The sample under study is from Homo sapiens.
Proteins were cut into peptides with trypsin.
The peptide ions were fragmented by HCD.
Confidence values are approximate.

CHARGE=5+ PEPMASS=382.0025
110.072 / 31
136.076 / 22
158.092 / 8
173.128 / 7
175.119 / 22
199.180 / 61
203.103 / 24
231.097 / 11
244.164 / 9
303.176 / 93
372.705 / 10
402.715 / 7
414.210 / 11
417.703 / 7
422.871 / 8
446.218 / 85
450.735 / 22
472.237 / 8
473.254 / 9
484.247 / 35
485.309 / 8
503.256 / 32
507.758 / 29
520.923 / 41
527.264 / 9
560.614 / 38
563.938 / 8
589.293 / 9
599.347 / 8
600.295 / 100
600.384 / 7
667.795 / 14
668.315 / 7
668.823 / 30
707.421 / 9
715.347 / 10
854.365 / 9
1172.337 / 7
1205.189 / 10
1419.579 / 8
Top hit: LLTEIHGGAGGPSGRAEAGR
Certainty: 90%
Precursor error: -2.9 ppm
Matched intensity: 67%
Backbone bonds with an ion: 8 of 19
Organism: Homo sapiens
Identified fragments: 175.119 [y1] | 303.176 [y3] | 503.256 [y5] | 450.735 [y9^2] | 507.758 [y11^2] | 600.295 [y14^2] | 668.823 [y15^2] | 446.218 [y15^3] | 560.614 [y18^3] | 158.092 [y1-NH3] | 414.210 [y4-H2O] | 199.180 [a2] | 203.103 [internal-TE-CO] | 231.097 [internal-TE] | 110.072 [imm H]